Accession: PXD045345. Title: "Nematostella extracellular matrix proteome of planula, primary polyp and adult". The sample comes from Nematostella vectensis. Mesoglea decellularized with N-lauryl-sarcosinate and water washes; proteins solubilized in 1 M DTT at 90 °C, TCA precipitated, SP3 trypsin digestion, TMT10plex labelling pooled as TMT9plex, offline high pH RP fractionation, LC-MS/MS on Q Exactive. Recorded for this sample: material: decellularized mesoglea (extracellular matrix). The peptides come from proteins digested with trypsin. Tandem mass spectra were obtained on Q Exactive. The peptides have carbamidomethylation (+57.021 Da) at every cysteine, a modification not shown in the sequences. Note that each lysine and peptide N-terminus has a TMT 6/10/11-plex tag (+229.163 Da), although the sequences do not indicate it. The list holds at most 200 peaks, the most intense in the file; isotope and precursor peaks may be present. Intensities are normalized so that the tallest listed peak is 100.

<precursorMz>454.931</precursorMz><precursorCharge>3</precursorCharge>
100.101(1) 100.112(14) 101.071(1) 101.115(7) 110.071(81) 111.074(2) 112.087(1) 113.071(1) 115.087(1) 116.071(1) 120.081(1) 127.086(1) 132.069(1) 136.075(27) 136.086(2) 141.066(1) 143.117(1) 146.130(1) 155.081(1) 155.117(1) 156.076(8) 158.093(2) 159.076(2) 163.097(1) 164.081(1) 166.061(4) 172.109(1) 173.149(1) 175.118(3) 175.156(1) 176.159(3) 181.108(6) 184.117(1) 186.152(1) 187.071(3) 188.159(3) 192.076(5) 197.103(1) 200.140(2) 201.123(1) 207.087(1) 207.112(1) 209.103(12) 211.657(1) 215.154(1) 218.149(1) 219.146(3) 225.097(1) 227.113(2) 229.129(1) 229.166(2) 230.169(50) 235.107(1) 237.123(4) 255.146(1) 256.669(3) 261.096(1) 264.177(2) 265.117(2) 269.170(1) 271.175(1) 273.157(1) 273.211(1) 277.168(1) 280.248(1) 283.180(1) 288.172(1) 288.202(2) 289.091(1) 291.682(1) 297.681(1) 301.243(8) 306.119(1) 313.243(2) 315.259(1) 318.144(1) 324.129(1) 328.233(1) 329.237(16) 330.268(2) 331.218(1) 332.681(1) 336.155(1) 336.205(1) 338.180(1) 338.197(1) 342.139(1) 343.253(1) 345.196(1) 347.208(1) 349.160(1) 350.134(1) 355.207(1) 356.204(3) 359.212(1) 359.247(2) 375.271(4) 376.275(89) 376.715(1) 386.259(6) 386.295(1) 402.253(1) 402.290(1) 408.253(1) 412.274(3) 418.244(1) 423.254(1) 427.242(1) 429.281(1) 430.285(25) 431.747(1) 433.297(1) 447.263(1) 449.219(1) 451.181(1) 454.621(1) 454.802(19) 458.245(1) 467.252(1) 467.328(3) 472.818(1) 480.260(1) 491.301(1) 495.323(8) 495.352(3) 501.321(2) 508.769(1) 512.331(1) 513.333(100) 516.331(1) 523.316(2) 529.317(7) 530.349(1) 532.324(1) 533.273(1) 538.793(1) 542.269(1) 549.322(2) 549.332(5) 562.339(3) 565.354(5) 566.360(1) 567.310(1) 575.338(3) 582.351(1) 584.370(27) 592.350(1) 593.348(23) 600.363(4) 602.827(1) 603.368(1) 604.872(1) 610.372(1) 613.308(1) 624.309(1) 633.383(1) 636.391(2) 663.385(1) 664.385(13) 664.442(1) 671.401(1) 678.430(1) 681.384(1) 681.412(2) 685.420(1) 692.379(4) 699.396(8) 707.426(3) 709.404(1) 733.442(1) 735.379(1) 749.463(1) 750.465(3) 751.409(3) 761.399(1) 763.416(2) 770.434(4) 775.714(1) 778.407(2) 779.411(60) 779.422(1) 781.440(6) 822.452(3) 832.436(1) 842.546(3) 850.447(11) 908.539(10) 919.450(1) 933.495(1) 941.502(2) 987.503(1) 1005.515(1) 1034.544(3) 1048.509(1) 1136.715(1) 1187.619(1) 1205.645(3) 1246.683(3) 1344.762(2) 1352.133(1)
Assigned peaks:
376.275 y1 +K
513.333 y2 +H
584.370 y3 +A
699.396 y4 +D
770.434 y5 +A
933.495 y6 +Y
467.252 y6^2+
1034.544 y7 +T
329.237 b1 +V
430.285 b2 +T
593.348 b3 +Y
664.385 b4 +A
779.411 b5 +D
850.447 b6 +A
987.503 b7 +H
359.247 y1-NH3
495.323 y2-H2O
566.360 y3-H2O
681.384 y4-H2O
376.715 y5-H2O^2+
458.245 y6-H2O^2+
508.769 y7-H2O^2+
412.274 b2-H2O
575.338 b3-H2O
761.399 b5-H2O
832.436 b6-H2O
301.243 a1
402.290 a2
565.354 a3
636.391 a4
822.452 a6
159.076 int(AD-CO)
181.108 int(AH-CO)
187.071 int(AD)
207.112 int(YA-CO)
209.103 int(AH)
235.107 int(YA)
237.123 int(TY-CO)
265.117 int(TY)
318.144 int(TYA-H2O)
324.129 int(DAH)
336.155 int(TYA)
350.134 int(YAD)
451.181 int(TYAD)
110.071 imm(H)
136.075 imm(Y)
230.169 intact tag
111.074 imm(H) 13C
Best match: VTYADAHK - very high
Modifications: only the fixed ones | Molecular formula: C56[13C]8H101N13[15N]2O17 | Cleavages seen: 7 of 7 | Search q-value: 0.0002 | Source protein: RRM domain-containing protein (NEMVEDRAFT_v1g26678, A7SAJ5) | Position in protein: 133-140 | Precursor neutral mass: 1361.771 Da | Stretches of unproven order: none